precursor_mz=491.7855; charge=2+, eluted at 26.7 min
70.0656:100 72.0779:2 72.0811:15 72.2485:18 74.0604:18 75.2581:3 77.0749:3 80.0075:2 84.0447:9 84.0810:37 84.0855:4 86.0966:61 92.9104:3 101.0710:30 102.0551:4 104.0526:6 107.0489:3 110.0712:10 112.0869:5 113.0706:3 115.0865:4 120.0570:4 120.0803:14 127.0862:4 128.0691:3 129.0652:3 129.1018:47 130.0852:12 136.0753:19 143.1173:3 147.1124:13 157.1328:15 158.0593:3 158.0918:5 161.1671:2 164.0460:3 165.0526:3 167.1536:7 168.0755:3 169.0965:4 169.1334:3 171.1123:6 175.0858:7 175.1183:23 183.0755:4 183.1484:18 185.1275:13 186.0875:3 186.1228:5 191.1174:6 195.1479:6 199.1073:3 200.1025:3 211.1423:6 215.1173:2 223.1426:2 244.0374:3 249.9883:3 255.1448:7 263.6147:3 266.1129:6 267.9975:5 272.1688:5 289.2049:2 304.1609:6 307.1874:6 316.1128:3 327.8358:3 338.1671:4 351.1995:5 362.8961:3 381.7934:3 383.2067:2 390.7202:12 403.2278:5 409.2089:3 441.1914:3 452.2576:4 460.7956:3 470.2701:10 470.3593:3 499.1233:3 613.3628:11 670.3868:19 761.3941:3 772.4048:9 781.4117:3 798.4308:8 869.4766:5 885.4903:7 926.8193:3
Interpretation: LAQGPLVER (99%)
Modifications: none | Chemical formula: C43H75N13O13 | Theoretical neutral mass: 981.5607 Da | Share of listed intensity explained: 43% | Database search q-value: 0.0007 | Source protein: Putative UDP-4-amino-4-deoxy-L-arabinose--oxoglutarate aminotransferase (NITMOv2_1810, A0A0K2GBA3) | Residues: 32-40 | Taxon: Nitrospira moscoviensis
Marked peaks: y1 = 175.1183, y2 = 304.1609, y3 = 403.2278, y5 = 613.3628, y5++ = 307.1874, y6 = 670.3868, y8 = 869.4766, b2 = 185.1275, y1-NH3 = 158.0918, y7-NH3 = 781.4117, y7-H2O++ = 390.7202, a2 = 157.1328, imm(P) = 70.0656, imm(V) = 72.0811, imm(E-H2O) = 84.0447, imm(L/I) = 86.0966, imm(Q) = 101.0710, imm(E) = 102.0551, imm(R-NH3) = 112.0869

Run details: The sample comes from Nitrospira moscoviensis. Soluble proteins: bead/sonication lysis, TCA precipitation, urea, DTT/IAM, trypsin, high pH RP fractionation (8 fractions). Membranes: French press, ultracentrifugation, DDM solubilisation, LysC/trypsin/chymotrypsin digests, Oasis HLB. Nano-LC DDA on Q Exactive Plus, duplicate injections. Experimental condition: run type: fraction series; strain: M-1; genome: NZ_CP011801.1; material: cells; medium: NOB mineral salts medium with nitrite; setting: membrane bioreactor, steady state; extract: soluble protein fraction, high pH reversed-phase fractionated; fraction: high pH fraction 3. For digestion, trypsin was used.